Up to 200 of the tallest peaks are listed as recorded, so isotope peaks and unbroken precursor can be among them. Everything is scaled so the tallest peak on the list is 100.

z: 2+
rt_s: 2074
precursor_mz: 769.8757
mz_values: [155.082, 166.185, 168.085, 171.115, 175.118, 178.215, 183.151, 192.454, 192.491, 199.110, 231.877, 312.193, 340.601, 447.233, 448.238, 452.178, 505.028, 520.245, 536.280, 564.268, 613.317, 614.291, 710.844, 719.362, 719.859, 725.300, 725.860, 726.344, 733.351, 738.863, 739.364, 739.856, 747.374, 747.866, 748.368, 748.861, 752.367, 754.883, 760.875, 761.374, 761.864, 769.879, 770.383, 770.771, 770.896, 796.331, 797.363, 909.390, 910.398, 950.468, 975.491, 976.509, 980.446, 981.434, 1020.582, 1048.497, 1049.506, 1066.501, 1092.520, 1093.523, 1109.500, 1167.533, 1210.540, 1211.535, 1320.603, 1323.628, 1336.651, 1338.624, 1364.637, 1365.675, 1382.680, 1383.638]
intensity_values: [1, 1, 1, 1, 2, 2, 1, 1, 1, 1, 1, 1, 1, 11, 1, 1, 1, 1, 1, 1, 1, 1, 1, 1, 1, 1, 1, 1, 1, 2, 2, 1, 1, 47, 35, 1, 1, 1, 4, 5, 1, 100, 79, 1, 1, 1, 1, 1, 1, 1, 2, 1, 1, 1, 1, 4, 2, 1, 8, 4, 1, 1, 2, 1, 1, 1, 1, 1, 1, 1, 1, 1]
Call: TPITEAIASADSQGR with a sodium ion in place of a proton (+21.982 Da) (unlocalised), probability 40% / anything else, probability 60%
Precursor neutral mass: 1537.737 Da
Fragment matches: a2 171.115 | y1 175.118 | b2 199.110 | b3 312.193 | y4 447.233 | y4 isotope 448.238 | b5 564.268 | y12^2+ 614.291 | y14-NH3^2+ 710.844 | y14^2+ 719.362 | y14^2+ isotope 719.859 | prec-H2O^2+ 760.875 | prec-NH3^2+ 761.374 | prec^2+ 769.879 | prec^2+ isotope 770.383 | y10 975.491 | b11 1092.520 | b11 isotope 1093.523 | y11-NH3 1109.500 | y12-NH3 1210.540 | y12-NH3 isotope 1211.535 | y13-NH3 1323.628 | a14 1336.651 | b14 1364.637

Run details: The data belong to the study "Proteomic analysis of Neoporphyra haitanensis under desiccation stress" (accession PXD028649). The sample analysed here came from Pyropia haitanensis. Sample conditions: material: thalli; treatment: desiccation to 5% relative water content. Proteins were digested with trypsin. Data were collected with HCD fragmentation on Orbitrap Fusion Lumos.